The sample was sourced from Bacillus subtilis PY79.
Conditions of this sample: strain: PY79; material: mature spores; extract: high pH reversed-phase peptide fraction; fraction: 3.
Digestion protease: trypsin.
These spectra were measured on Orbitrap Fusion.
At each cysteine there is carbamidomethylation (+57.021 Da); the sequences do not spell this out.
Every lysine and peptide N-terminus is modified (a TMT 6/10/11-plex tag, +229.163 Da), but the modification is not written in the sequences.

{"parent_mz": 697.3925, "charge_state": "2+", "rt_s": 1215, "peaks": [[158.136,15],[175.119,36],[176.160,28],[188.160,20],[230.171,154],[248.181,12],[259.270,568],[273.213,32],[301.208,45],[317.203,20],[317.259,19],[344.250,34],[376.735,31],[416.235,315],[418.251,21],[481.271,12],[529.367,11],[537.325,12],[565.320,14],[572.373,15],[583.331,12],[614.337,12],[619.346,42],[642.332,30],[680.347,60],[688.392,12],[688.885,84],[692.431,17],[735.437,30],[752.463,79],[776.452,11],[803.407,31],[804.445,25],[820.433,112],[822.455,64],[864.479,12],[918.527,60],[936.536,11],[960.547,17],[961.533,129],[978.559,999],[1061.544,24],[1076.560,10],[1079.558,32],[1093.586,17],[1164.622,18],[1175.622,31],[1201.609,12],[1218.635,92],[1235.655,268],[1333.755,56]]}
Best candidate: ADPEYGKR (98%)
Mods: only the fixed ones; Elemental formula: C56[13C]8H102N14[15N]2O18; Calculated mass: 1392.7767 Da; Precursor error: -4.5 ppm; Bond coverage: 4 of 7; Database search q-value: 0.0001; Measured neutral mass: 1392.770 Da
Peak identities: 175.119 y1; 752.463 y4; 376.735 y4²⁺; 978.559 y6; 1093.586 y7; 301.208 b1; 416.235 b2; 642.332 b4; 572.373 y3-NH3; 735.437 y4-NH3; 864.479 y5-NH3; 960.547 y6-H2O; 961.533 y6-NH3; 481.271 y6-NH3²⁺; 1076.560 y7-NH3; 273.213 a1; 614.337 a4; 688.392 precursor-H2O²⁺; 688.885 precursor-NH3²⁺; 804.445 int. PEYGK; 230.171 whole tag